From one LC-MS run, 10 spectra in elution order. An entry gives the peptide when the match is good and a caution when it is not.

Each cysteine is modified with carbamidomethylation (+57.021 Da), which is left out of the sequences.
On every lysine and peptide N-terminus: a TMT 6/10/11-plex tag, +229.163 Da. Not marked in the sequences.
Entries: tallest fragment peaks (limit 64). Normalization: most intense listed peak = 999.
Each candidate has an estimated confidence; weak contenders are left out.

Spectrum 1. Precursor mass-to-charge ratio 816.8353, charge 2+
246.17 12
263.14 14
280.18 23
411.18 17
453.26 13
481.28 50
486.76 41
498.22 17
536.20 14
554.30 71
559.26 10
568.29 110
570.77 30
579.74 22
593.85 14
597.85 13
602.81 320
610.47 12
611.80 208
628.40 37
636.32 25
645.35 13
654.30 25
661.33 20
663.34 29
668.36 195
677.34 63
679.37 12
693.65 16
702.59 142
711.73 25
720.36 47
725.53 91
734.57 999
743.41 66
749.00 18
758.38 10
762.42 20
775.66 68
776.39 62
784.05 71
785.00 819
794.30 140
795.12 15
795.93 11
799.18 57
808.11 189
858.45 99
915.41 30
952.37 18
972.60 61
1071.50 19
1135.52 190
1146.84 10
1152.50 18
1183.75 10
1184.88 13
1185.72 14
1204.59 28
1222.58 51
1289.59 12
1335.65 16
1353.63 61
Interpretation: GGHM(ox)DDGGYSMNF (confidence 99%)
Interpreted peaks: 734.57 b12++ | 602.81 b10-H2O++ | 611.80 b10++ | 668.36 b11-H2O++ | 1135.52 b9+ | 808.11 p-H2O++ | 568.29 b9++ | 858.45 b6+ | 725.53 b5-H2O+ or b12-H2O++ | 743.41 b5+ | 677.34 b11++ | 1353.63 b11+ | 972.60 b8+ | 1222.58 b10+ | 486.76 b8++ | 628.40 b4+ | 915.41 b7+ | 1204.59 b10-H2O+ | 636.32 y11-H2O++ | 280.18 y2+ | 661.33 y5+

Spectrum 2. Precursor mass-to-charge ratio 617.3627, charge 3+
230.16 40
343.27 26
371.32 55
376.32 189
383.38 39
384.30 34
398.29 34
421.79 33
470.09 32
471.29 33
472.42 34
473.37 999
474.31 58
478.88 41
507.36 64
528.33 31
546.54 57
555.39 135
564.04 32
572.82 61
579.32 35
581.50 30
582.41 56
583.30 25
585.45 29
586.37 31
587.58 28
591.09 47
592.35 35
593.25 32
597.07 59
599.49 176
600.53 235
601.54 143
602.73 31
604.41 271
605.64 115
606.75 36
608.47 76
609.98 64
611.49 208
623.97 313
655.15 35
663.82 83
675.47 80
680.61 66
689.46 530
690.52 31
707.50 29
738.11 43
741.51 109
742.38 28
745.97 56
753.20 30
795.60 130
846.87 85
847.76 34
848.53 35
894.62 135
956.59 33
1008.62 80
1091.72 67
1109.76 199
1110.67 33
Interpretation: LQAGPVVNTHMPK (confidence 99%)
Interpreted peaks: 473.37 y2+ | 689.46 b11++ | 623.97 b10++ | 604.41 y3+ | 611.49 p-H2O+++ | 1109.76 b9+ | 376.32 y1+ | 599.49 b4+ | 555.39 b9++ | 894.62 b7+ | 795.60 b6+ | 741.51 y4+ | 1008.62 b8+ | 1091.72 b9-H2O+ | 474.31 y2+ isotope | 582.41 b4-NH3+ | 738.11 b12++ | 478.88 y6++ | 655.15 y10++ | 398.29 b6++ | 471.29 b2+ | 421.79 y5++ | 1110.67 b9+ isotope | 956.59 y6+ | 586.37 y3-H2O+ | 528.33 y7++ | 581.50 b4-H2O+ | 742.38 y4+ isotope | 343.27 b1+ | 583.30 b4-NH3+ isotope

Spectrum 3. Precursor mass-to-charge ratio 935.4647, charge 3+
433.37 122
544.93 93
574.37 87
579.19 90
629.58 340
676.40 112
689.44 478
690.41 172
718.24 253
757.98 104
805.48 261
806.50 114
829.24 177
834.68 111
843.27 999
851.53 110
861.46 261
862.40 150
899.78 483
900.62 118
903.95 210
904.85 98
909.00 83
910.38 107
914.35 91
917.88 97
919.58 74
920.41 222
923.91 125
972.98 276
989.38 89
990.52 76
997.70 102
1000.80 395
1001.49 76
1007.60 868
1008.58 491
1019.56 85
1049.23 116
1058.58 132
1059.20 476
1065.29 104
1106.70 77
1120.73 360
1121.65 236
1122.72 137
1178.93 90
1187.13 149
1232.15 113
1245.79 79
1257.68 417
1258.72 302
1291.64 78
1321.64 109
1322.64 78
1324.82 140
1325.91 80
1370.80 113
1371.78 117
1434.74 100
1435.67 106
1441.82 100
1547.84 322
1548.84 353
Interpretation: IACN(deam)GDASSSQIIHISDENEGK (confidence 98%)
Interpreted peaks: 843.27 b14++ | 1007.60 y7+ | 1008.58 y7+ isotope | 899.78 b15++ | 689.44 b4+ | 1257.68 y9+ | 1000.80 b17++ | 1120.73 y8+ | 1548.84 b13+ isotope | 629.58 y9++ | 1547.84 b13+ | 1258.72 y9+ isotope | 972.98 y16++ | 805.48 y5+ | 861.46 b6+ | 718.24 b12++ | 1121.65 y8+ isotope | 920.41 y6+ | 690.41 b4+ isotope | 862.40 b6+ isotope | 1058.58 y18++ | 433.37 y2+ | 1371.78 y10+ isotope | 1370.80 y10+ | 676.40 y4+ | 1321.64 b11+ | 1435.67 b12+ isotope | 1065.29 b18++ | 1434.74 b12+ | 574.37 b3+ | 1019.56 b8+ | 1322.64 b11+ isotope | 1106.70 b9+ | 1001.49 b8-H2O+

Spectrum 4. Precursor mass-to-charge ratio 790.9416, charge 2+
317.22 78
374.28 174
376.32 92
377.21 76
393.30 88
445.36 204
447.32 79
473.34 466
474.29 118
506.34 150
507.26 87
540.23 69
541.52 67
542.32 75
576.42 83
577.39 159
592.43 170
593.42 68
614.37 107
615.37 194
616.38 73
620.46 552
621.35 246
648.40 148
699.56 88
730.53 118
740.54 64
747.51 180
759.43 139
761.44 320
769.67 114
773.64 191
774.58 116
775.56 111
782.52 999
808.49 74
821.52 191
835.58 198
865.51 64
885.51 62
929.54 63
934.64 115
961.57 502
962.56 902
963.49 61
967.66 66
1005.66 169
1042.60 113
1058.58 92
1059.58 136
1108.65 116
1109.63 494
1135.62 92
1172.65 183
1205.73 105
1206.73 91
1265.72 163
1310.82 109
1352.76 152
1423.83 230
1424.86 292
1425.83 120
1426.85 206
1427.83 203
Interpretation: SGVFPGPGLGPNPR (confidence 65%); or something else (confidence 35%)
Interpreted peaks: 620.46 b4+ | 961.57 y10+ | 473.34 b3+ | 621.35 b4+ isotope | 445.36 a3+ | 374.28 b2+ | 592.43 a4+ | 474.29 b3+ isotope | 1108.65 y11+ | 699.56 b5-H2O+ | 317.22 b1+ | 540.23 y5+

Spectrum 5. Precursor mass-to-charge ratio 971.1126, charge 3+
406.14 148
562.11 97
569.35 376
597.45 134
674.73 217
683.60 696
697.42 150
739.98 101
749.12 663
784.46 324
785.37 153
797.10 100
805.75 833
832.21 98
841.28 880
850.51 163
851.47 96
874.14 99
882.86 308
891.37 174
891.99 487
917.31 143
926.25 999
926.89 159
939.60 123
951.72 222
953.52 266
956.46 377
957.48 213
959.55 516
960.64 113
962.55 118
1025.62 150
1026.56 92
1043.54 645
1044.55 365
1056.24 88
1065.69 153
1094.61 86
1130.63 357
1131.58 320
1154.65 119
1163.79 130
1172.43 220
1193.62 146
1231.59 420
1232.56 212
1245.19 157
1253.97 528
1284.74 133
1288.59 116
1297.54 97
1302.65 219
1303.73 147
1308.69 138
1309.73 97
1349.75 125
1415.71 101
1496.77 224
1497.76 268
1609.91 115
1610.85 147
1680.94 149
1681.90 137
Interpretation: FSASDLTNGADGMLATSSN(deam)GSQYSGSR (confidence 95%)
Interpreted peaks: 926.25 b17-H2O++ | 841.28 b15++ | 805.75 b14++ | 683.60 b12++ | 749.12 b13++ | 1043.54 y10+ | 1253.97 b23++ | 1231.59 y12+ | 956.46 y9+ | 569.35 y5+ | 1044.55 y10+ isotope | 1130.63 y11+ | 784.46 y7+ | 1131.58 y11+ isotope | 1496.77 b13+ | 951.72 b7+ | 1172.43 b22++ | 1302.65 y13+ | 957.48 y9+ isotope | 1232.56 y12+ isotope | 891.37 b16++ | 850.51 b6+ | 785.37 y7+ isotope | 1065.69 b8+ | 697.42 y6+ | 1680.94 b15+ | 406.14 y4+ | 1303.73 y13+ isotope | 1193.62 b10+ | 1308.69 b11+ | 1681.90 b15+ isotope | 1609.91 b14+ | 1415.71 y14+ | 739.98 b13-H2O++ | 832.21 b15-H2O++ | 1297.54 b24++ | 1309.73 b11+ isotope | 851.47 b6+ isotope | 1094.61 a9+

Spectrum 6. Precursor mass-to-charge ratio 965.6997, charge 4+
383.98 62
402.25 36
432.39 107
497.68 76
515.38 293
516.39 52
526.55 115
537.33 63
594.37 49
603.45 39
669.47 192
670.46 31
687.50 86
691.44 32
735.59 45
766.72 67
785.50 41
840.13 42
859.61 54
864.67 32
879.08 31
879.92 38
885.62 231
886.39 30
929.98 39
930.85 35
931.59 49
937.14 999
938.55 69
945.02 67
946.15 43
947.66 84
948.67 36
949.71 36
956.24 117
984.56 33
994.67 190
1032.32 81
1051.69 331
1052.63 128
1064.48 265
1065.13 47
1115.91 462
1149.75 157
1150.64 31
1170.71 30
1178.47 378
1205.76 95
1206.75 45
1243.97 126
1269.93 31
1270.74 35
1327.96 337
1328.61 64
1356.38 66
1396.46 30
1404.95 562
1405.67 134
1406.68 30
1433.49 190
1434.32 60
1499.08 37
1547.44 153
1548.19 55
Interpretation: ATIPGPPMGPGPAMGPEGAANMGTPM(ox)MPDNGAVHNDR with an M+1 precursor (confidence 40%); or ATIPGPPMGPGPAMGPEGAANMGTPMM(ox)PDNGAVHNDR with an M+1 precursor (confidence 35%); or ATIPGPPMGPGPAMGPEGAAN(deam)MGTPM(ox)MPDNGAVHNDR (confidence 10%); or ATIPGPPMGPGPAMGPEGAANM(ox)GTPMMPDNGAVHNDR with an M+1 precursor (confidence 5%); or something else (confidence 10%)
Interpreted peaks for the first candidate: 937.14 y28+++ or y17++ | 1404.95 y28++ | 1115.91 y34+++ | 1178.47 y23++ | 1327.96 y26++ | 1051.69 b9+ | 515.38 b3+ | 1064.48 y32+++ | 669.47 b5+ | 994.67 b8+ | 1433.49 y29++ | 1149.75 y22++ | 1547.44 y31++ | 1052.63 b9+ isotope | 1243.97 y24++ or b25++ | 526.55 b9++ | 432.39 b7++ | 1205.76 b11+ | 1356.38 y27++ | 516.39 b3+ isotope | 735.59 y13++ | 1206.75 b11+ isotope | 402.25 b2+ | 670.46 b5+ isotope

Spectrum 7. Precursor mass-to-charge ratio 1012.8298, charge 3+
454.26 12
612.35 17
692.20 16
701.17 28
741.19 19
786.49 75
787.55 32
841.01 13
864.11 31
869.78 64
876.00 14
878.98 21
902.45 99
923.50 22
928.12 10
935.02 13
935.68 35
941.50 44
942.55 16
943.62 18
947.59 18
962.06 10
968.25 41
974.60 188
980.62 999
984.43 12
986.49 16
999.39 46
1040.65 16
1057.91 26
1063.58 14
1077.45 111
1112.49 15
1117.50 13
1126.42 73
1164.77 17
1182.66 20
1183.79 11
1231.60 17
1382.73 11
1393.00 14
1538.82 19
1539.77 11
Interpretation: QGGAS(ph)QSDKTPEELFHPLGADSQV (confidence 45%); or QGGASQS(ph)DKTPEELFHPLGADSQV (confidence 20%); or QGGASQSDKT(ph)PEELFHPLGADSQV (confidence 10%); or something else (confidence 25%)
Same sequence; the site is what is uncertain.
Interpreted peaks for the first candidate: 980.62 p-H3PO4+++ | 1077.45 b16-H3PO4++ | 902.45 b21+++ | 786.49 y8+ | 869.78 b21-H3PO4+++ | 999.39 y16++ | 941.50 b23-H3PO4+++ | 787.55 y8+ isotope | 864.11 b20+++ | 701.17 b10-H3PO4++ | 1057.91 b15++ | 923.50 y9+ | 1538.82 y14+ | 1539.77 y14+ isotope

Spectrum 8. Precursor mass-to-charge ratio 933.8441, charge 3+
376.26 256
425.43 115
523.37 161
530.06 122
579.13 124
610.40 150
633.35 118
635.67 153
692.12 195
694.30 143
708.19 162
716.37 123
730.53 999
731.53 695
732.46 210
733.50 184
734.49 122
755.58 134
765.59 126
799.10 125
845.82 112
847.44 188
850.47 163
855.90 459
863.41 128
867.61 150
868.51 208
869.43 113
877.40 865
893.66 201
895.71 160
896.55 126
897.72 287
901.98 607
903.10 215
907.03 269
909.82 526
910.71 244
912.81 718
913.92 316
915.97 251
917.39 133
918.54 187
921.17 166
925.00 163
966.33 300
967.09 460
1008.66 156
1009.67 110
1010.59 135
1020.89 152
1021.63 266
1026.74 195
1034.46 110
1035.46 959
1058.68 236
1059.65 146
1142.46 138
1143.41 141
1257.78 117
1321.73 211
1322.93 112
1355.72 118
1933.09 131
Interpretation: RIEGEVNEILFCQLHPEQK with an M+2 precursor (confidence 99%)
Interpreted peaks: 730.53 y4+ | 909.82 b13++ | 966.33 b14++ | 376.26 y1+ | 692.12 b10++ | 850.47 y5-NH3+ | 895.71 b6-H2O+ | 635.67 b9++ | 610.40 b3-H2O+ | 867.61 y5+ | 1010.59 b7-NH3+ | 579.13 b8++ | 633.35 y3+ | 845.82 b12++ | 1034.46 b15++

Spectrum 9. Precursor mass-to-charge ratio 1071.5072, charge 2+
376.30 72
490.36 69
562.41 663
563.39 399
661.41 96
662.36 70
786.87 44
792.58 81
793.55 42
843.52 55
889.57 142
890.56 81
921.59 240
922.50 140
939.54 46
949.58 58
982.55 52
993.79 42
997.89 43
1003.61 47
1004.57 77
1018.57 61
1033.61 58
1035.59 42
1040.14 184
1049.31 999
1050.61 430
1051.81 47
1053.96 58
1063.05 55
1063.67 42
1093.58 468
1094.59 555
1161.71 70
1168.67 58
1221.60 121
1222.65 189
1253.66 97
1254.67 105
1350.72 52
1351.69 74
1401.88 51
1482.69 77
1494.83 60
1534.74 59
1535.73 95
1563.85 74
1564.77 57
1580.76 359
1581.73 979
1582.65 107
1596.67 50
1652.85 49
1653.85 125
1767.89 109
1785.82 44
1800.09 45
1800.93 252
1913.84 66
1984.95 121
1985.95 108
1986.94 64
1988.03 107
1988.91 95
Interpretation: LFGNMEGDCPS(fo)DWK (confidence 85%); or something else (confidence 15%)
Interpreted peaks: 1049.31 y6+ | 562.41 y2+ | 1093.58 b8+ | 1580.76 b12+ | 921.59 b6+ | 889.57 y5+ | 922.50 b6+ isotope | 1221.60 y8+ | 1253.66 b9+ | 661.41 b4+ | 792.58 b5+ or y4+ | 890.56 y5+ isotope | 1563.85 b12-NH3+ | 376.30 y1+ | 490.36 b2+ | 1564.77 b12-NH3+ isotope | 1652.85 y12+

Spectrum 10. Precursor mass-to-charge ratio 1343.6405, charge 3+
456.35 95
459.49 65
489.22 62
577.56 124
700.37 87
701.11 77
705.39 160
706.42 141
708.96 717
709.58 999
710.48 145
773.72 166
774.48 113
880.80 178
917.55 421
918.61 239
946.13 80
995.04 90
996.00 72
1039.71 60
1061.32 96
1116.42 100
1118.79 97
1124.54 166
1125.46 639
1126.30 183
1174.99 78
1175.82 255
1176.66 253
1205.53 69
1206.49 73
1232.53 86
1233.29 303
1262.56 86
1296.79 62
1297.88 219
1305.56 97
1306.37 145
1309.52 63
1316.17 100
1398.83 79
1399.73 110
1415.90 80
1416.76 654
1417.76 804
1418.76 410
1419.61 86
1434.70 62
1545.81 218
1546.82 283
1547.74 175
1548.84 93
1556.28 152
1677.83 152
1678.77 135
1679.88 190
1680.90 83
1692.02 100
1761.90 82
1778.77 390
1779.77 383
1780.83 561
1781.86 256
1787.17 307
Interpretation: LIPLDEECSM(ox)DETPYVETLEPGGSGGSPDGAGGSK with an M+3 precursor (confidence 99%)
Interpreted peaks: 708.96 y15++ | 1416.76 y15+ | 1125.46 b17-H2O++ | 917.55 y8+ | 1778.77 b13+ | 1779.77 b13+ isotope | 918.61 y8+ isotope | 1545.81 y16+ | 880.80 y18++ | 1124.54 y22++ | 773.72 y16++ | 705.39 y6+ | 1677.83 b12+ | 1678.77 b12+ isotope | 577.56 y4+ | 1399.73 y15-NH3+ | 1118.79 y11+ | 1305.56 b20++ | 456.35 b2+ | 1262.56 y13+ | 1398.83 y15-H2O+ | 1174.99 y23++ | 1205.53 y12+ | 459.49 y8++ | 1296.79 b20-H2O++ | 1039.71 b7+

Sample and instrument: The sample was taken from Homo sapiens. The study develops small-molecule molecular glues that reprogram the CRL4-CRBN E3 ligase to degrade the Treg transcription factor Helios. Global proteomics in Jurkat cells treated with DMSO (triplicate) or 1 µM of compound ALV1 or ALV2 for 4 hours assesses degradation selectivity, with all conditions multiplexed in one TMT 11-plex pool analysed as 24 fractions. Experimental condition: run type: fraction series; strain: Jurkat; material: cells; health: T-cell acute lymphoblastic leukemia cell line; time: 4 hours; tmt channels: vehicle (DMSO) x3, ALV1 1 µM, ALV2 1 µM; fraction: 12. The enzyme used for digestion was trypsin. Peptides were fragmented with CID and the spectra were recorded on Orbitrap Fusion Lumos. Fragment tolerance: 0.5 m/z.